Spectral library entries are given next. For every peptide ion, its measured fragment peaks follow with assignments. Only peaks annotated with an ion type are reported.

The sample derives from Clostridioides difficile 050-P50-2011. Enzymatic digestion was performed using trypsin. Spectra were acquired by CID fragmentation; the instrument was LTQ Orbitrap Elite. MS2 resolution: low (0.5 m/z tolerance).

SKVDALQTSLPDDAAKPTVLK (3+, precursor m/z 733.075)
578.0 999 (y(11) 2+)
991.8 974 (y(19) 2+)
942.3 594 (y(18) 2+)
1154.7 556 (y(11))
884.9 419 (y(17) 2+)
849.2 309 (y(16) 2+)
1043.7 280 (b(10))
792.9 256 (y(15) 2+)
712.4 245 (b(14)-H2O 2+)
1155.6 243 (y(11) isotope)
557.4 215 (y(5))
614.5 187 (b(6))
1025.6 184 (b(10)-H2O)
471.9 177 (y(9) 2+)
501.3 144 (b(5))
719.4 135 (y(14)-H2O 2+)
721.5 134 (b(14) 2+)
1044.8 128 (b(10) isotope)
Confidence: high

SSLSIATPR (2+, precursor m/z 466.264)
457.3 999 (parent-H2O 2+)
444.3 800 (y(4))
373.2 410 (y(3))
644.5 305 (y(6))
557.4 232 (y(5))
559.4 200 (b(6))
379.4 196 (y(7) 2+)
272.2 150 (y(2))
488.4 136 (b(5))
375.2 130 (b(4))
445.3 124 (y(4) isotope)
270.1 113 (b(3)-H2O)
541.4 100 (b(6)-H2O)
357.3 91 (b(4)-H2O)
757.5 86 (y(7) or b(8))
642.4 71 (b(7)-H2O)
660.4 69 (b(7))
645.5 57 (y(6) isotope)
470.4 56 (b(5)-H2O)
288.2 43 (b(3))
489.4 39 (b(5) isotope)
558.4 38 (y(5) isotope)
Confidence: high